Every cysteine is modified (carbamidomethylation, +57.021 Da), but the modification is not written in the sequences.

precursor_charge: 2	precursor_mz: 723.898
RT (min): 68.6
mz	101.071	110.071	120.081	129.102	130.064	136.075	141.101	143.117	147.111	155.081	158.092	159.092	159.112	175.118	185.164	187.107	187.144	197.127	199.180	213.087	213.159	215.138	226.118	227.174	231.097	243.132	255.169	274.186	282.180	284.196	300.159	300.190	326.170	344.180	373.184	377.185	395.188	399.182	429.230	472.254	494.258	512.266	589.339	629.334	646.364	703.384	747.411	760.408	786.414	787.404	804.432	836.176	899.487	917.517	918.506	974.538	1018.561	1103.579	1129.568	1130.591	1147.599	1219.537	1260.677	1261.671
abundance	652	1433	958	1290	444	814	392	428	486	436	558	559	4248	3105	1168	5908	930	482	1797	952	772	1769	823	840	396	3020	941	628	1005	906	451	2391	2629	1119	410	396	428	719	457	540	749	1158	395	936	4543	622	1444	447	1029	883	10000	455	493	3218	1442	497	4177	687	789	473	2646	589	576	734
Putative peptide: SVIETLGTPQFVR (prob. 99%)
Modifications: none
Elemental formula: C65H107N17O20
Intensity explained: 76%
Cleavages seen: 9 of 12
Protein match: Peptidyl-tRNA hydrolase (pth, A0A0K2G8A0)
Protein positions: 115-127
Measured neutral mass: 1445.781 Da
Order not shown by the fragments: S1-V2, P9-F11
Peak assignments: 175.118 = y1 | 274.186 = y2 | 646.364 = y5 | 747.411 = y6 | 804.432 = y7 | 917.517 = y8 | 1018.561 = y9 | 1147.599 = y10 | 1260.677 = y11 | 187.107 = b2 | 300.190 = b3 | 429.230 = b4 | 158.092 = y1-NH3 | 629.334 = y5-NH3 | 786.414 = y7-H2O | 787.404 = y7-NH3 | 282.180 = b3-H2O | 512.266 = b5-H2O | 159.112 = a2 | 185.164 = VI-CO internal | 187.144 = TL-CO internal | 197.127 = TL-H2O internal | 213.087 = ET-H2O internal | 213.159 = VI internal | 215.138 = TL internal | 226.118 = PQ internal | 231.097 = ET internal | 243.132 = IE internal | 326.170 = IET-H2O internal | 344.180 = IET internal | 373.184 = PQF internal | 472.254 = PQFV internal | 101.071 = immonium Q | 120.081 = immonium F | 1261.671 = y11 M+1

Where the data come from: In terms of species, the sample is from Nitrospira moscoviensis. The sample: run type: fraction series; strain: M-1; genome: NZ_CP011801.1; material: cells; medium: NOB mineral salts medium with nitrite; setting: membrane bioreactor, steady state; extract: soluble protein fraction, high pH reversed-phase fractionated; fraction: high pH fraction 6. Digest: trypsin. Spectra from Q Exactive.